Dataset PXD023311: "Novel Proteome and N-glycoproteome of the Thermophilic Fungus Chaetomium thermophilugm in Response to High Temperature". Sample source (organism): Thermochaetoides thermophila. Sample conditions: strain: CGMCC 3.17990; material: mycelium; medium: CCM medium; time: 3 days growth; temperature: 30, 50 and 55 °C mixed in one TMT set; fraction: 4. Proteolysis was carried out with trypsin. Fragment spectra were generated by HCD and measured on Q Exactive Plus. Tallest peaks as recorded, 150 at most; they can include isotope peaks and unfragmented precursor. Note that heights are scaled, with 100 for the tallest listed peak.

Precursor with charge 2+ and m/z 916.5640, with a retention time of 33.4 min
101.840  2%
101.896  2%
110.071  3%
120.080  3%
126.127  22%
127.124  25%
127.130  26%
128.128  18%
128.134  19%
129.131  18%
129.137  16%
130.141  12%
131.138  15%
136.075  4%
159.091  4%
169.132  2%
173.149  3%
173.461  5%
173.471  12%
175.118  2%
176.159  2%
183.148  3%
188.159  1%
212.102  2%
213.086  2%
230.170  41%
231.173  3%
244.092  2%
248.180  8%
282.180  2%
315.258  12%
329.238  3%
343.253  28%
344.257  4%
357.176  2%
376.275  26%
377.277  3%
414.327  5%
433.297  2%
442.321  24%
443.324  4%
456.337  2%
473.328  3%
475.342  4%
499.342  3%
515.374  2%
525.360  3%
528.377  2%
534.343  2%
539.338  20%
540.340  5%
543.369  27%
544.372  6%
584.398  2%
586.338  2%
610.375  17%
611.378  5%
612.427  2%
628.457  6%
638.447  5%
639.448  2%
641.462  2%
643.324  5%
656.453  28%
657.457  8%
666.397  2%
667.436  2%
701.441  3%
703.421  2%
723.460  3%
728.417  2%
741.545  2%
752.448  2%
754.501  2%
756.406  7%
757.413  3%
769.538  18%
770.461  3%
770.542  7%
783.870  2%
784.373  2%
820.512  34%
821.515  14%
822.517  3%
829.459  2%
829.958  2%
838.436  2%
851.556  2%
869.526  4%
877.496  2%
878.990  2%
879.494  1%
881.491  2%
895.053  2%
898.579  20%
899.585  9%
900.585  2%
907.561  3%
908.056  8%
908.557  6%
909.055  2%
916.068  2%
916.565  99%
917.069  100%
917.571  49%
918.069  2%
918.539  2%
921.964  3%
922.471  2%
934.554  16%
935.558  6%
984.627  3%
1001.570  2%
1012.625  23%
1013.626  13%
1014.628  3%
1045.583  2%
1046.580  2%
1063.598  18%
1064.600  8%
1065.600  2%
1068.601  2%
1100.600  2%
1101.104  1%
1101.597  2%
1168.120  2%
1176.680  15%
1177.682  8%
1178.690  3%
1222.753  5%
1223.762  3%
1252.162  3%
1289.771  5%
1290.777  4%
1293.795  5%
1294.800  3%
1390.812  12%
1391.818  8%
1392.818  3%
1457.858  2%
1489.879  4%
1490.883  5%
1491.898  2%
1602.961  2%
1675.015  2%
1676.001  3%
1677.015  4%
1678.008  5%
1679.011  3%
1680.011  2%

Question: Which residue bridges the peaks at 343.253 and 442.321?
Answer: The gap equals 99.068 and corresponds to valine (V), which has a residue mass of 99.068.

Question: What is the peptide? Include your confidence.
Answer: (tmt)-LVTIIQ(deam)NPLAYK(tmt)
Match probability: 99%

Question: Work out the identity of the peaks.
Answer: {"917.069": "precursor 2+ M+1", "916.565": "precursor 2+", "917.571": "precursor 2+ M+2", "230.170": "tag ion", "820.512": "y5", "656.453": "b4", "343.253": "b1", "543.369": "b3", "376.275": "y1", "127.130": "reporter", "127.124": "reporter", "442.321": "b2", "1012.625": "b7", "126.127": "reporter", "898.579": "b6", "539.338": "y2", "128.134": "reporter", "129.131": "reporter", "769.538": "b5", "1063.598": "y7", "128.128": "reporter", "610.375": "y3", "129.137": "reporter", "934.554": "y6", "1176.680": "y8", "131.138": "reporter", "821.515": "y5 M+1", "1013.626": "b7 M+1", "130.141": "reporter", "1390.812": "y10", "315.258": "a1", "899.585": "b6 M+1", "657.457": "b4 M+1", "908.056": "precursor-NH3 2+", "1177.682": "y8 M+1", "1391.818": "y10 M+1", "1064.600": "y7 M+1", "770.542": "b5 M+1", "908.557": "precursor-NH3 2+ M+1", "935.558": "y6 M+1", "628.457": "a4", "544.372": "b3 M+1", "1490.883": "y11 M+1", "638.447": "b4-H2O", "611.378": "y3 M+1", "414.327": "a2", "1222.753": "b9", "540.340": "y2 M+1", "1289.771": "y9", "1293.795": "b10", "443.324": "b2 M+1", "136.075": "Y immonium", "1290.777": "y9 M+1", "1489.879": "y11", "344.257": "b1 M+1", "525.360": "b3-H2O", "1014.628": "b7 M+2", "984.627": "a7", "1392.818": "y10 M+2", "1294.800": "b10 M+1", "231.173": "tag ion M+1", "377.277": "y1 M+1", "723.460": "y4", "907.561": "precursor-H2O 2+", "1178.690": "y8 M+2", "822.517": "y5 M+2", "1223.762": "b9 M+1", "900.585": "b6 M+2", "515.374": "a3", "1065.600": "y7 M+2", "282.180": "int(PLA)", "639.448": "b4-H2O M+1", "244.092": "int(Q(deam)N)", "212.102": "int(NP)", "741.545": "a5", "357.176": "int(IQ(deam)N)", "1491.898": "y11 M+2", "918.069": "precursor 2+ M+3", "909.055": "precursor-NH3 2+ M+2"}

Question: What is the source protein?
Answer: Putative ribosomal protein (CTHT_0026460, G0S6J7, Chaetomium thermophilum), residues 69 to 80.